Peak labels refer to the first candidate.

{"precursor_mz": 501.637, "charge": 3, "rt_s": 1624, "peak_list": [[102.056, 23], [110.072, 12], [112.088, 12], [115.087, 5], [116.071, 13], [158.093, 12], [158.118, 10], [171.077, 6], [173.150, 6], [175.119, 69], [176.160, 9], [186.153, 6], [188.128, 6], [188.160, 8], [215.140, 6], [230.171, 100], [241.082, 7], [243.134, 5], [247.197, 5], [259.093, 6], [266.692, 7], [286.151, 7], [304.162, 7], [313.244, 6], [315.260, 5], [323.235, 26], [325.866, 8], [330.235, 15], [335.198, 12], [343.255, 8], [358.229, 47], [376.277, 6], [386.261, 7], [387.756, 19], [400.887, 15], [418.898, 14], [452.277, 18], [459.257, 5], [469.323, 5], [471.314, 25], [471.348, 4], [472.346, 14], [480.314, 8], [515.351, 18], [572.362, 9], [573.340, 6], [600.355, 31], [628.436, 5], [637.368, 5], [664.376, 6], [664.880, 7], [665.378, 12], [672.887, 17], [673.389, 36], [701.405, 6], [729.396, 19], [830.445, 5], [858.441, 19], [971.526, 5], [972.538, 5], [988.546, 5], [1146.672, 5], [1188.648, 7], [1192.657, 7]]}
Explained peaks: y1 +K(+229.16) = 376.277, y2^2+ +R = 266.692, y3^2+ +L = 323.235, y4^2+ +E = 387.756, y5^2+ +E = 452.277, y7^2+ +EL = 573.340, b1 +(+229.16)-Q = 358.229, b3 +EL = 600.355, b4 +E = 729.396, b5 +E = 858.441, b6 +L = 971.526, y2-NH3 = 515.351, y3-NH3 = 628.436, a1 = 330.235, a3 = 572.362, a4 = 701.405, a5 = 830.445, imm. E = 102.056, imm. R-NH3 = 112.088, cleaved tag = 230.171, b6 iso1 = 972.538
Best candidate: (+229.16)-QELEELRK(+229.16) 0.95; alternatively (+229.16)-QLEEELRK(+229.16) 0.05
These differ by one swap of neighbours.
PTMs: a TMT 6/10/11-plex tag on the N-terminus and a TMT 6/10/11-plex tag on K8 | Theoretical neutral mass: 1501.8870 Da | Matched intensity: 47% | Bond coverage: 6 of 7 | Protein's organism: Mus musculus | Termini: one end was not made by the enzyme | Order not shown by the fragments: E2-L3

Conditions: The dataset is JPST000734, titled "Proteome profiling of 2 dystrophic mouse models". Species: Mus musculus. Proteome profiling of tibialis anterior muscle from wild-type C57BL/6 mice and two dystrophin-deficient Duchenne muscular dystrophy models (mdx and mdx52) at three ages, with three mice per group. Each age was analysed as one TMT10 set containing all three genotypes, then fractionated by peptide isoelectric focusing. Conditions of this sample: strain: C57BL/6 background; material: tibialis anterior muscle; health: mixed: healthy and Duchenne muscular dystrophy models; time: 80 weeks of age; multiplexed genotypes: wild type, mdx, mdx52 (3 mice each); fraction: IEF fraction 67. Digestion protease: trypsin. Measured on Q Exactive (HCD).